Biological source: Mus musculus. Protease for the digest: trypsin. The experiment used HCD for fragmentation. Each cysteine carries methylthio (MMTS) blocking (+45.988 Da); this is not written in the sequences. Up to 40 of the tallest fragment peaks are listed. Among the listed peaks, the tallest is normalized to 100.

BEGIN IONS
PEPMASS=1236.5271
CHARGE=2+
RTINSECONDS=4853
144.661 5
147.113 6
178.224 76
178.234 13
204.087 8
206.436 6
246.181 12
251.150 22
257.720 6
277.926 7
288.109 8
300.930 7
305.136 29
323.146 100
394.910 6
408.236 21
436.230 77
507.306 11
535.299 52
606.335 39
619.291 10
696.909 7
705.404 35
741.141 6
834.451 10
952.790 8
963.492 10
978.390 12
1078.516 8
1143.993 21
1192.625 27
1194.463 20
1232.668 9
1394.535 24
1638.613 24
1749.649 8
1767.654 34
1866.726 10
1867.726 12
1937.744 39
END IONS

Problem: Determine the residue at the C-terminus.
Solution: Lysine (K).

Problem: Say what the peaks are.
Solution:
  147.113 y1
  246.181 y2
  619.291 y5
  978.390 y8
  1194.463 y10
  1394.535 y12
  1638.613 y14
  1767.654 y15
  1866.726 y16
  1937.744 y17
  1143.993 y20²⁺
  323.146 b3
  436.230 b4
  535.299 b5
  606.335 b6
  705.404 b7
  834.451 b8
  963.492 b9
  1078.516 b10
  1749.649 y15-H2O
  305.136 b3-H2O
  408.236 a4
  507.306 a5
  251.150 internal HL
  1867.726 y16 M+1

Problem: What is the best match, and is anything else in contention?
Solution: {"GQHLVAVEEDAESEDEDEEDVK": "almost certain"}

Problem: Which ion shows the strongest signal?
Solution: m/z 323.146 is labelled b3, which refers to the first 3 residues (GQH), charge 1+.

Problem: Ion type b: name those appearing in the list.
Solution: b3, b4, b5, b6, b7, b8, b9 and b10.